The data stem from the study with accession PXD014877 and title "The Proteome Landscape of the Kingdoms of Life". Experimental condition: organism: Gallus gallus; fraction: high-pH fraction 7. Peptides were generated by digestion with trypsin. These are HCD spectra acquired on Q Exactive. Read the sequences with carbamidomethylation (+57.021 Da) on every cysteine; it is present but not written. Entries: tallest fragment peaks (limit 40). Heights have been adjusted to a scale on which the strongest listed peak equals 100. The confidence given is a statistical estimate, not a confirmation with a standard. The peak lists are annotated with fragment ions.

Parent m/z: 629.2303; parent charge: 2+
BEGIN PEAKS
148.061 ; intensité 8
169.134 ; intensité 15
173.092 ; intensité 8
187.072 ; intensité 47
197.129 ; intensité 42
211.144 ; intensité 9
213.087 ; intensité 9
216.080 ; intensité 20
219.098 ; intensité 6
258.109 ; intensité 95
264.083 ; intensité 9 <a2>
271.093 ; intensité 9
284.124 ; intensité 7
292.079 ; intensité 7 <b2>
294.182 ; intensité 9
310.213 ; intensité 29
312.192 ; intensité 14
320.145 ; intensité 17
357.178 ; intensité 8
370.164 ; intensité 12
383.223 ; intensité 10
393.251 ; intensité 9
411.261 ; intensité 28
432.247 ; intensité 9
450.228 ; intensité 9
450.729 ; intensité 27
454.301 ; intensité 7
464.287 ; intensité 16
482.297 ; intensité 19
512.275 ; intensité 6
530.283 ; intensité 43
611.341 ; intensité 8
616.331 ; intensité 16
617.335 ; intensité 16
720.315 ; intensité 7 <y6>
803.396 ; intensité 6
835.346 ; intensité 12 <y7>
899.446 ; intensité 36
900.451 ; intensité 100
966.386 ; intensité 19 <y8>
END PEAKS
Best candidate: CMMDSDDEVR, 0.90
Molecular formula: C46H76N14O21S3
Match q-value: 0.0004
Neutral mass: 1256.446 Da
Order taken from the database: C1-M2, S5-R10